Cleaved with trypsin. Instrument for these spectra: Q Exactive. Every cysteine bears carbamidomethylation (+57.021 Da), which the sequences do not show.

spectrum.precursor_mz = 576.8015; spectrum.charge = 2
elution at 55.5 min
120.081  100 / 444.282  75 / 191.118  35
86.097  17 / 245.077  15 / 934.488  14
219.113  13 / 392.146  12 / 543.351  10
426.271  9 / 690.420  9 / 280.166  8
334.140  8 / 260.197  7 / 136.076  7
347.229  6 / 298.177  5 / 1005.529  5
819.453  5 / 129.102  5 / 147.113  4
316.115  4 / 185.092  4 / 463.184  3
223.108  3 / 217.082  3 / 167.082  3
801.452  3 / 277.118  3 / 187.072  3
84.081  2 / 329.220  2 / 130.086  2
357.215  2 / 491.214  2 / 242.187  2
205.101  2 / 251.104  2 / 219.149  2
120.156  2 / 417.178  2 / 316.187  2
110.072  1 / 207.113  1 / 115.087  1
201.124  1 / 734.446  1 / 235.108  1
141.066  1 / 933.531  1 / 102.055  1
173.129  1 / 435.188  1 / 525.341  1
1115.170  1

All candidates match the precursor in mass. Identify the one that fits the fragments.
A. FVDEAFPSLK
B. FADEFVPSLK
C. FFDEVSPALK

FADEFVPSLK, labeled B.

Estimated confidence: firm
Matched peaks: 120.081 [immonium F]; 444.282 [y4+]; 191.118 [a2+]; 86.097 [immonium L/I]; 245.077 [int(DE)]; 934.488 [y8+]; 219.113 [b2+]; 392.146 [int(DEF)]; 543.351 [y5+]; 426.271 [y4-H2O+]; 690.420 [y6+]; 280.166 [int(PSL-H2O)]; 334.140 [b3+]; 260.197 [y2+]; 347.229 [y3+]; 298.177 [int(PSL)]; 1005.529 [y9+]; 129.102 [y1-H2O+]; 147.113 [y1+]; 316.115 [int(ADE)]; 185.092 [int(PS)]; 463.184 [b4+]; 217.082 [int(DE-CO)]; 167.082 [int(PS-H2O)]; 801.452 [y7-H2O+]; 277.118 [int(EF)]; 187.072 [int(AD)]; 84.081 [immonium K-NH3]; 329.220 [y3-H2O+]; 130.086 [y1-NH3+]; 491.214 [int(DEFV)]; 242.187 [y2-H2O+]; 201.124 [int(SL)]; 102.055 [immonium E]; 173.129 [int(SL-CO)]; 435.188 [a4+]; 525.341 [y5-H2O+]